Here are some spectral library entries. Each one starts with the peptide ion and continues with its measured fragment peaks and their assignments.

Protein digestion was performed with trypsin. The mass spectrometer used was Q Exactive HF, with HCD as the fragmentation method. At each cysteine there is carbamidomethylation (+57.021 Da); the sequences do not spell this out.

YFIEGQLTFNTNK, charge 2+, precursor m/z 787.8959
120.081 = 39 imm. F
129.102 = 21 y1-H2O+
130.086 = 4 y1-NH3+
136.076 = 70 imm. Y
145.097 = 4
147.113 = 9 y1+
159.091 = 4
173.092 = 3
175.119 = 5
186.087 = 5 internal GQ
201.124 = 3
215.139 = 11 internal LT
216.098 = 4 internal NT
226.119 = 3
230.114 = 5
233.165 = 11
243.133 = 11 internal IE
244.130 = 4 y2-NH3+
260.196 = 5
261.157 = 14 y2+
283.144 = 100 a2+
297.119 = 5 internal EGQ-H2O
300.155 = 3 internal IEG
311.139 = 75 b2+
315.128 = 5 internal EGQ
331.233 = 3
362.204 = 8 y3+
368.144 = 5
390.203 = 3 internal FIE
424.224 = 9 b3+
428.214 = 4 internal IEGQ
439.182 = 12
457.192 = 13
459.217 = 6 y4-NH3+
476.247 = 18 y4+
511.253 = 4
528.229 = 13
529.258 = 3
553.262 = 3 b4+
606.285 = 3 y5-NH3+
623.314 = 19 y5+
658.322 = 3
706.364 = 3 y12++
707.340 = 4 y6-NH3+
722.384 = 3
724.361 = 28 y6+
769.398 = 3
771.407 = 3
837.446 = 19 y7+
948.483 = 5 y8-NH3+
965.502 = 6 y8+
987.487 = 3
1004.515 = 4 y9-H2O+
1005.502 = 9 y9-NH3+
1022.526 = 49 y9+
1116.544 = 3
1133.557 = 11 y10-H2O+
1151.568 = 42 y10+
1246.645 = 3 y11-H2O+
1247.626 = 4 y11-NH3+
1264.651 = 26 y11+
1346.656 = 3
1347.593 = 3
1411.723 = 3 y12+
Certainty: 0.99

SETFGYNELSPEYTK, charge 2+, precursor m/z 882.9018
120.081 = 24 imm. F
126.055 = 5
129.102 = 11 y1-H2O+
130.086 = 7 y1-NH3+
136.075 = 27 imm. Y
147.113 = 14 y1+
154.050 = 4
171.076 = 6
189.087 = 29 a2+
193.097 = 4
213.087 = 4
217.081 = 62 b2+
221.128 = 32 internal TF-CO
227.102 = 10 internal PE
233.128 = 6
244.092 = 7 internal NE
248.160 = 19 y2+
249.123 = 18 internal TF
261.123 = 6
272.125 = 4
274.102 = 4
277.118 = 10
278.114 = 4 internal YN
300.118 = 41 b3-H2O+
306.144 = 10 internal TFG
314.134 = 5 internal SPE
318.129 = 38 b3+
335.130 = 4
390.167 = 11 internal PEY
411.223 = 23 y3+
419.200 = 6
424.186 = 4
437.190 = 4
447.188 = 7 b4-H2O+
464.176 = 5 internal GYNE
473.202 = 4
477.198 = 5 internal SPEY
491.213 = 6 internal PEYT
504.207 = 8 b5-H2O+
522.217 = 5 b5+
540.267 = 5 y4+
566.225 = 4
619.311 = 7 y5-H2O+
637.318 = 100 y5+
667.273 = 7 b6-H2O+
706.341 = 6 y6-H2O+
709.834 = 4
724.350 = 62 y6+
837.435 = 32 y7+
928.366 = 4 b8+
948.467 = 6 y8-H2O+
966.475 = 22 y8+
995.480 = 8
1062.507 = 4 y9-H2O+
1063.494 = 6 y9-NH3+
1080.518 = 44 y9+
1158.542 = 6
1224.561 = 6
1243.582 = 22 y10+
1282.596 = 5 y11-H2O+
1283.585 = 6 y11-NH3+
1300.602 = 55 y11+
1447.675 = 16 y12+
1548.721 = 6 y13+
Certainty: 0.99

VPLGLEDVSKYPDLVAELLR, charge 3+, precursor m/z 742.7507
120.081 = 10
129.102 = 39
136.075 = 26 imm. Y
159.091 = 3
169.133 = 19 a2+
170.060 = 15
171.113 = 4 internal LG
175.119 = 10 y1+
183.149 = 25 internal PL-CO
187.087 = 9
197.128 = 22 b2+
198.126 = 3
211.144 = 12 internal PL
213.087 = 12 internal PD
216.134 = 15 internal SK
228.696 = 4
268.166 = 11 internal PLG
326.171 = 8 internal PDL
353.256 = 5
367.232 = 5 b4+
381.250 = 6 internal PLGL
401.287 = 7 y3+
415.181 = 5 internal GLED
452.318 = 4
510.295 = 5 internal PLGLE
513.302 = 17 y9++
530.329 = 8 y4+
537.795 = 5
542.788 = 5
551.791 = 5
587.331 = 4
592.318 = 4 b11-H2O++
594.836 = 9 y10++
601.370 = 29 y5+
625.320 = 9 internal PLGLED
700.435 = 24 y6+
706.372 = 4 b7-H2O+
709.726 = 13 y19+++
724.388 = 13 b7+
809.451 = 4 y14++
811.423 = 6
813.520 = 24 y7+
823.456 = 8 b8+
873.966 = 7 y15++
874.454 = 11
875.443 = 3
877.466 = 5
892.447 = 13
910.487 = 5 b9+
928.542 = 17 y8+
930.521 = 4
939.506 = 6
959.018 = 22 y17++
1005.528 = 5
1015.561 = 14 y18++
1025.597 = 100 y9+
1038.578 = 5 b10+
1064.089 = 8 y19++
1102.566 = 5
1188.661 = 28 y10+
1201.653 = 5 b11+
1316.748 = 6 y11+
1317.770 = 4
1403.787 = 11 y12+
Certainty: 0.99